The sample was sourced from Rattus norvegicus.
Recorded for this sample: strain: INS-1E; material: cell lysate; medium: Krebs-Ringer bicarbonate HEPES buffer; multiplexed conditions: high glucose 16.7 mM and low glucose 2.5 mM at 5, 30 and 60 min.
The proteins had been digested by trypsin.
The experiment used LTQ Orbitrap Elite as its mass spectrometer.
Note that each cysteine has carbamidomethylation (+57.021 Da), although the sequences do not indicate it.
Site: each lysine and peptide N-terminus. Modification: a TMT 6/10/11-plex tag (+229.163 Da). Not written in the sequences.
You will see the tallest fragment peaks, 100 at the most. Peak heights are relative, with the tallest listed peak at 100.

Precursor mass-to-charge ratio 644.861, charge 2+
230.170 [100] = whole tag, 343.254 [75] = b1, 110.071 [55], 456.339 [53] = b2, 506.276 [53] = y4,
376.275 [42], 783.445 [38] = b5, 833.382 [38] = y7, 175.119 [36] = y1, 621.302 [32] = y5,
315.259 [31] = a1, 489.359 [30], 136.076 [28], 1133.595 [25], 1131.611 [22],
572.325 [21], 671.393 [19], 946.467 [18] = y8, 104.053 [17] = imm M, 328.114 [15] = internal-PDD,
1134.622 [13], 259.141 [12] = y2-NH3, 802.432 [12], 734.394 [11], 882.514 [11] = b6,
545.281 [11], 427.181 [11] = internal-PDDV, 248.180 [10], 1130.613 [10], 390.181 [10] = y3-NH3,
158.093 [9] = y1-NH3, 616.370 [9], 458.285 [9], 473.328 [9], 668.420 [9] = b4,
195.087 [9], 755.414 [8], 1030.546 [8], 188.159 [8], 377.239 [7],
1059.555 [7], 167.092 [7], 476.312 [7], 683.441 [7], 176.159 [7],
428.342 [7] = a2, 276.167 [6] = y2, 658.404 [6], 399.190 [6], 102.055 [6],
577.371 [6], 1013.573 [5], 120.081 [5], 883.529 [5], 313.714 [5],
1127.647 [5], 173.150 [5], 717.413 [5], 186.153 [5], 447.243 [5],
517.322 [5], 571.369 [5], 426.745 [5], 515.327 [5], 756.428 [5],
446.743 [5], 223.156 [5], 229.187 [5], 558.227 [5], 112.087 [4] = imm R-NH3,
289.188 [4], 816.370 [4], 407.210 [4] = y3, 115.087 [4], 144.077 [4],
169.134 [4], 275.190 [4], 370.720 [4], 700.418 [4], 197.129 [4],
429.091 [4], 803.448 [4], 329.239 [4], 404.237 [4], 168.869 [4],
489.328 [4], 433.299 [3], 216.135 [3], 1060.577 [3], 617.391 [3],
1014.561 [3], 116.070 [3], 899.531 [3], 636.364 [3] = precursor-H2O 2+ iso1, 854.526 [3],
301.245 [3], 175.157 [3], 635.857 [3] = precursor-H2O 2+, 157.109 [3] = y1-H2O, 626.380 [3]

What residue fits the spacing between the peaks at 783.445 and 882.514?
A residue mass of 99.068, that of valine (V), matches the observed gap of 99.069.

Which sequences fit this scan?
LIPDDVMTR (confident)

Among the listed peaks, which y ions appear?
y1, y2, y3, y4, y5, y7 and y8.

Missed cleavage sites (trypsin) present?
No.

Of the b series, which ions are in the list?
b1, b2, b4, b5 and b6.